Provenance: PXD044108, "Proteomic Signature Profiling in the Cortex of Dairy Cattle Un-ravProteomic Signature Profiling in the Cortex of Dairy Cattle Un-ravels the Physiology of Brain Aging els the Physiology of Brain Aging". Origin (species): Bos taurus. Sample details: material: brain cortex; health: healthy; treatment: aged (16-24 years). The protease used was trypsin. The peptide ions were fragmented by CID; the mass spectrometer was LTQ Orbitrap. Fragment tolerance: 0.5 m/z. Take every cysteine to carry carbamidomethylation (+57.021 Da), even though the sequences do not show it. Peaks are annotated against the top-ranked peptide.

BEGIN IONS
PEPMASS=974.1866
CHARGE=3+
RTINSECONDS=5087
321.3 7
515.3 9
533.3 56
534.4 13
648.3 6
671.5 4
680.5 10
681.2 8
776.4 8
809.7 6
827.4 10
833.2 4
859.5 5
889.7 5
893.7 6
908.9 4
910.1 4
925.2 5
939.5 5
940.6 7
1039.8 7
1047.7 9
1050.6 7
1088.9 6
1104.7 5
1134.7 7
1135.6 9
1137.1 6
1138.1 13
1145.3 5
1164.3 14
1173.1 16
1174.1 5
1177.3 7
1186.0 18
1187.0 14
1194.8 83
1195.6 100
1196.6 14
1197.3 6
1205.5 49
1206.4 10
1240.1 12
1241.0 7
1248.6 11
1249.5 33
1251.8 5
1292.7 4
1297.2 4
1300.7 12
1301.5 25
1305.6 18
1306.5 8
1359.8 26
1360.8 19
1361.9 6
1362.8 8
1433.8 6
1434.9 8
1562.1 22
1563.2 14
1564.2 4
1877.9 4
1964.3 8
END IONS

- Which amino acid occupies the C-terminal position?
  That is lysine (K).

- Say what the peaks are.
  321.3 y3 +SSK, 533.3 y5 +PD, 648.3 y6 +D, 776.4 y7 +K, 889.7 y8 +L, 1047.7 y10 +GT, 1134.7 y11 +S, 1359.8 y13 +PQ, 680.5 y13++, 1205.5 y22++, 1248.6 y23++ +S, 833.2 y23+++, 1305.6 y24++ +L, 940.6 y26+++ +PI, 893.7 b8, 1433.8 b13, 1562.1 b14 +Q, 1137.1 b21++, 1194.8 b22++ +D, 1300.7 b24++ +PD, 515.3 y5-H2O, 1186.0 b22-H2O++ or b22-NH3++, 534.4 y5 iso1, 1360.8 y13 iso1, 1563.2 b14 iso1

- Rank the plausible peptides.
  TPILSPQRPLTTQQPQSGTLKDPDSSK
ID confidence: 99%

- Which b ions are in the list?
  b8, b13, b14, b21, b22 and b24.

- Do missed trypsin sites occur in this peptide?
  Count: 1. Location: after K21.

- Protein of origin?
  Synapsin-2 (SYN2, A0AAA9SUQ0), residues 424 to 450.

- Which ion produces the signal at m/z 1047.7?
  m/z 1047.7: y10, the last 10 residues (GTLKDPDSSK), charge 1+.